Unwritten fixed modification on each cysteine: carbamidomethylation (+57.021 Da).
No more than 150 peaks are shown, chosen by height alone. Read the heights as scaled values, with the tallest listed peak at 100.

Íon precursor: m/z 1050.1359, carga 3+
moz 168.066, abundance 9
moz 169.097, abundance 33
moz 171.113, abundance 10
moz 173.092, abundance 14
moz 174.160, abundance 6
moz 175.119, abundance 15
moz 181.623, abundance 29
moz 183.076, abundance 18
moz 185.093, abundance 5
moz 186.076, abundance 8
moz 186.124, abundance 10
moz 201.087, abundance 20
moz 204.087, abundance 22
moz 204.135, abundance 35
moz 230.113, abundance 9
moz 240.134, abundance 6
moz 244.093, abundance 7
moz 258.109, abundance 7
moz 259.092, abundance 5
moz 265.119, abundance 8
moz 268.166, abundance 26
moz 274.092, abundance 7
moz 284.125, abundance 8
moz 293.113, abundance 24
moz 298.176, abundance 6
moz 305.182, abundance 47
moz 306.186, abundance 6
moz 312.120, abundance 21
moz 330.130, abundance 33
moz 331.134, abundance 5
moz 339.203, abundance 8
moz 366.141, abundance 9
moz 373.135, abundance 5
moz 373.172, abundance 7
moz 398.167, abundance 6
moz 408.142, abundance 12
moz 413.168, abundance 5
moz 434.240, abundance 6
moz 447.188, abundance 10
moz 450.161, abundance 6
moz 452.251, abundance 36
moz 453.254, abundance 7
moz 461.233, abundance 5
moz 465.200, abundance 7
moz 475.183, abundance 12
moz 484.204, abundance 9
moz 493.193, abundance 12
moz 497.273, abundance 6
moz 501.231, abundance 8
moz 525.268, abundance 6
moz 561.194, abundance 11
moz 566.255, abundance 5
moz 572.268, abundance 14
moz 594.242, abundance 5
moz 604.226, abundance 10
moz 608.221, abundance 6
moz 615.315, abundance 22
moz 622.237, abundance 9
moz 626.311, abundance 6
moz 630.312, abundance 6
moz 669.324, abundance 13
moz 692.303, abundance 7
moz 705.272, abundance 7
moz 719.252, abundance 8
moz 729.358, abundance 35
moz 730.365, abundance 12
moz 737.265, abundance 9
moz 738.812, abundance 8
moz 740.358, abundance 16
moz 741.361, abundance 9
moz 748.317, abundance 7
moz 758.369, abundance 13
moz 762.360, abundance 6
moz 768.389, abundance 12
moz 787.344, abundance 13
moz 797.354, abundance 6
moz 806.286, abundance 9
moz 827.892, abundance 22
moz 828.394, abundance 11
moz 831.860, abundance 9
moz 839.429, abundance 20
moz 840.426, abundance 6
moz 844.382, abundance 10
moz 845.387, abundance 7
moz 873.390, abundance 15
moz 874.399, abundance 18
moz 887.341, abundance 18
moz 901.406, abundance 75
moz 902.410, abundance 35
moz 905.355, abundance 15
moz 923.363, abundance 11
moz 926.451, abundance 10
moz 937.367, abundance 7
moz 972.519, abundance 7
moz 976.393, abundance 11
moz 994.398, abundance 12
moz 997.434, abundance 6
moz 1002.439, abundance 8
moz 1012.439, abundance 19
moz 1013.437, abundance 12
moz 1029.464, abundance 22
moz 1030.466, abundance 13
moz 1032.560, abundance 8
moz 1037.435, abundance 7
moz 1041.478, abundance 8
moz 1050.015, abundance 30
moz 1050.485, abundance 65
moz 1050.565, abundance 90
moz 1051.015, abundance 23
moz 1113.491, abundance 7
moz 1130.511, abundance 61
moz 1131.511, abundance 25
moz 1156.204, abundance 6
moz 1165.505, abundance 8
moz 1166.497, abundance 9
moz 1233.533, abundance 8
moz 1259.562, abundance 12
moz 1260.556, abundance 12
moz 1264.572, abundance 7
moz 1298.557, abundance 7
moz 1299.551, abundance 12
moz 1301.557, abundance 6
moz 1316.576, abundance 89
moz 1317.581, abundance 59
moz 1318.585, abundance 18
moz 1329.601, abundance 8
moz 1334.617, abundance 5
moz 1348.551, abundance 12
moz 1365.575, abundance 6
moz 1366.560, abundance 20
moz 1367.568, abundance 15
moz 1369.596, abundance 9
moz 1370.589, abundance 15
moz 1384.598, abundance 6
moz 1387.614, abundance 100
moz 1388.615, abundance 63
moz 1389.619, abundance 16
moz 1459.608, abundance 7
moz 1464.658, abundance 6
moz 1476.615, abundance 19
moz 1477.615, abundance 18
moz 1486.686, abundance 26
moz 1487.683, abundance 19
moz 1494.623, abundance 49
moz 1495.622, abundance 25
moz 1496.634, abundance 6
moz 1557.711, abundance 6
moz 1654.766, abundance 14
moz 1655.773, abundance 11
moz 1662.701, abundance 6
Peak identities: 169.097: PA internal, 171.113: VA internal, 173.092: a2, 183.076: b2-H2O, 186.124: y2-H2O, 201.087: b2, 204.135: y2, 230.113: TQ internal, 244.093: DQ internal, 258.109: AGE internal, 265.119: EY-CO internal, 268.166: PAV internal, 293.113: EY internal, 305.182: y3, 306.186: y3 isotope, 312.120: b3-H2O, 330.130: b3, 331.134: b3 isotope, 339.203: PAVA internal, 373.135: EDQ internal, 373.172: KED internal, 408.142: YED internal, 434.240: y4-H2O, 450.161: GDNY internal, 452.251: y4, 453.254: y4 isotope, 465.200: a4, 475.183: b4-H2O, 493.193: b4, 501.231: KEDQ internal, 525.268: PAVAGE internal, 594.242: a5, 604.226: b5-H2O, 615.315: y5, 622.237: b5, 719.252: b6-H2O, 729.358: y6, 730.365: y6 isotope, 737.265: b6, 738.812: b13-H2O++, 787.344: b14-H2O++, 806.286: b7-H2O, 827.892: y16++, 828.394: y16++ isotope, 831.860: b15++, 844.382: y7, 845.387: y7 isotope, 901.406: y8, 902.410: y8 isotope, 905.355: b8-H2O, 923.363: b8, 976.393: b9-H2O, 994.398: b9, 1012.439: y9-NH3, 1013.437: y9-NH3 isotope, 1029.464: y9, 1030.466: y9 isotope, 1113.491: y10-NH3, 1130.511: y10, 1131.511: y10 isotope, 1233.533: b11-H2O, 1259.562: y11, 1260.556: y11 isotope, 1298.557: y12-H2O, 1299.551: y12-NH3, 1316.576: y12, 1317.581: y12 isotope, 1318.585: y12 2nd isotope, 1348.551: b12-H2O, 1366.560: b12, 1367.568: b12 isotope, 1369.596: y13-H2O, 1370.589: y13-NH3, 1387.614: y13, 1388.615: y13 isotope, 1389.619: y13 2nd isotope, 1476.615: b13-H2O, 1477.615: b13-H2O isotope, 1486.686: y14, 1487.683: y14 isotope, 1494.623: b13, 1495.622: b13 isotope, 1496.634: b13 2nd isotope, 1557.711: y15, 1654.766: y16, 1655.773: y16 isotope, 1662.701: b15
Candidate: EAEYEDSVAKEDQPAVAGETQGDNYFTGK, 99%
PTMs: none | Molecular formula: C134H198N34O54 | Calculated monoisotopic mass: 3147.3793 Da | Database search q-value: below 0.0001 | Precursor neutral mass: 3147.386 Da | Residues the ladder does not order: E1-A2, S7-V8, K10-D12, G28-K29

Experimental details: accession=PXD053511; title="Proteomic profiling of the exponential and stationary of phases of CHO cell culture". The sample is from Cricetulus griseus. Sample details: strain: CHO-K1GS (non-antibody producing); material: cell pellet; medium: CD FortiCHO with 4 mM L-glutamine; treatment: cycloheximide before harvest; dose: 100 µg/ml for 5 min; time: 96 h (exponential phase). Protein digestion was performed with trypsin. Measured on Orbitrap Eclipse (HCD).